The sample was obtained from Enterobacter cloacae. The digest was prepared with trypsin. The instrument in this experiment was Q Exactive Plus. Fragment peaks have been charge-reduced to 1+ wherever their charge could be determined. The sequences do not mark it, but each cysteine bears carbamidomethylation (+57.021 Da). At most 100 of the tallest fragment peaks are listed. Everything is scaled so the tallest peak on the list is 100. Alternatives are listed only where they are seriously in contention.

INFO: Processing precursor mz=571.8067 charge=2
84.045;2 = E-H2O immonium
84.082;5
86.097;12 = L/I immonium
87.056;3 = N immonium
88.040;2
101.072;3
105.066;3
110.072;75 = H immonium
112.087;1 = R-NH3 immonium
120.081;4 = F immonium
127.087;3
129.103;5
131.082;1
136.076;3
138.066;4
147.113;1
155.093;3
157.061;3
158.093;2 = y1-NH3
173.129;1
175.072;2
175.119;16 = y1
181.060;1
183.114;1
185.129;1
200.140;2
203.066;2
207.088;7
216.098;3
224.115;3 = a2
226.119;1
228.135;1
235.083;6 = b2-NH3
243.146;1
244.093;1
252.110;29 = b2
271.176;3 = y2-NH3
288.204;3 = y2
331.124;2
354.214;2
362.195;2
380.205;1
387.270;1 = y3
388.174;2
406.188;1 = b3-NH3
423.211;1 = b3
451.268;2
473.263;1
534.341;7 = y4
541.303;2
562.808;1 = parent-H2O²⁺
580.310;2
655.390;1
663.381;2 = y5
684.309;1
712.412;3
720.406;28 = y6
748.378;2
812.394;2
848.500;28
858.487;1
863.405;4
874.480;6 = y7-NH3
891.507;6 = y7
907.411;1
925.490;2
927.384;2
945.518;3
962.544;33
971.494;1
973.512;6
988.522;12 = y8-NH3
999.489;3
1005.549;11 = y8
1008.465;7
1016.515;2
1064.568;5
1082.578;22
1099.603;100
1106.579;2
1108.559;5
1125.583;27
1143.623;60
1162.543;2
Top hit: HNK[+43.0058]GEFVLR
Match probability: 90%
Modified residues: carbamylation on K3
Chemical formula: C50H79N17O14
Theoretical neutral mass: 1141.5992 Da
Error: -0.3 ppm
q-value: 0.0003